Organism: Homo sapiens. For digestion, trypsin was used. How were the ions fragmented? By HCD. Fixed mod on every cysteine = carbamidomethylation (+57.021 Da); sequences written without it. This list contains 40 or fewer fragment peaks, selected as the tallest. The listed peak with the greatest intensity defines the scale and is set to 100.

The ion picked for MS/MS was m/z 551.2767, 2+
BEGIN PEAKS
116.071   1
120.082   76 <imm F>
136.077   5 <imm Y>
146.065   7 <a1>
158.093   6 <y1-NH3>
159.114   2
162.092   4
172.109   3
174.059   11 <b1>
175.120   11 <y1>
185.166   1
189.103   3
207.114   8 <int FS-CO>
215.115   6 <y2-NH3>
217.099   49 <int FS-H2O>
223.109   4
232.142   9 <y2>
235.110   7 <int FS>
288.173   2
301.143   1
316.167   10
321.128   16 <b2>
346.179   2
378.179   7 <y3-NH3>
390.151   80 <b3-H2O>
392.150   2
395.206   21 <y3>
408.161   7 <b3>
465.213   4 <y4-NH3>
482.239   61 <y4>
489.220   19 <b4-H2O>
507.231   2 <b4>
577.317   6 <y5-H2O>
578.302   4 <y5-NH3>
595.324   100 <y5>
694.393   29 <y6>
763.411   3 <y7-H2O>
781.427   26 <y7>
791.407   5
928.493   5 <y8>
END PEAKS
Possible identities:
#1 [+42.0106]-MFSVLSYGR | almost certain
Precursor mass error: +5.8 ppm | Share of listed intensity explained: 94% | Organism: Homo sapiens | Precursor neutral mass: 1100.539 Da